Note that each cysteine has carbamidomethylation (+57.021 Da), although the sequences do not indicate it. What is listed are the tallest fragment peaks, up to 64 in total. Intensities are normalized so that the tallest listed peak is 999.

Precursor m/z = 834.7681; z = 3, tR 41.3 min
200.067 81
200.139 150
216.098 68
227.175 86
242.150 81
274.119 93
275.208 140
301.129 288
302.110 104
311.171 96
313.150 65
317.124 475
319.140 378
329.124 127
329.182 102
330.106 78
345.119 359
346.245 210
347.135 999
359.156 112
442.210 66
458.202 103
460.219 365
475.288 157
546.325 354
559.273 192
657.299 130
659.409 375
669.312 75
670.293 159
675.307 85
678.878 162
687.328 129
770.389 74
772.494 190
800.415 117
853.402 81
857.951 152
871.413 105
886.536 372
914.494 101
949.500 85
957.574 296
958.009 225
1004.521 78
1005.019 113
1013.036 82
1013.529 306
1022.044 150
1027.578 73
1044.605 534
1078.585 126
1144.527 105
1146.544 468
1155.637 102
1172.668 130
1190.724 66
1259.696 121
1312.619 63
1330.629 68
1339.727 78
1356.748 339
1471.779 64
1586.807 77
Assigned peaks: y2 (275.208), y3 (346.245), y4 (475.288), y5 (546.325), y6 (659.409), y7 (772.494), y8 (886.536), y9 (957.574), y10 (1044.605), y11 (1172.668), y12 (1259.696), y13 (1356.748), y13(2+) (678.878), y14 (1471.779), y15 (1586.807), y16(2+) (857.951), y17(2+) (914.494), y18(2+) (958.009), y19(2+) (1022.044), y20(2+) (1078.585), b2 (200.067), b3 (347.135), b4 (460.219), b6 (675.307), b10 (1146.544), b12 (1330.629), y10-17 (1027.578), y11-17 (1155.637), y13-17 (1339.727), y18-17(2+) (949.500), y19-18(2+) (1013.036), y19-17(2+) (1013.529), b3-18 (329.124), b3-17 (330.106), b4-18 (442.210), b6-18 (657.299), b7-18 (770.389), b12-18 (1312.619), a3 (319.140), int AK (200.139), int QS (216.098), int LL (227.175), int IQ (242.150), int IQS-18 (311.171), int PSQ (313.150), int IQS (329.182), int KDD (359.156)
Proposed peptide: [Formyl]-NGFIQSLKDDPSQSANLLAEAKK, probability 90%
Modified residues: formylation on the N-terminus
Monoisotopic mass: 2501.2762 Da
Error: +2.5 ppm
Intensity explained: 77%
Backbone bonds with an ion: 20 of 22
Protein match: Immunoglobulin G-binding protein A (spa, P38507)
Protein's organism: Staphylococcus aureus
Order taken from the database: N1-G2

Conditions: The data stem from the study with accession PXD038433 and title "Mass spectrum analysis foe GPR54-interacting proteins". This one is from Mus musculus. Sample details: strain: RAW264.7; material: macrophage cell line whole-cell lysate; time: 20 minutes; extract: anti-Gpr54 immunoprecipitation, on-bead tryptic digest. The sample was digested using trypsin. MS2 spectra: HCD, acquired on Q Exactive.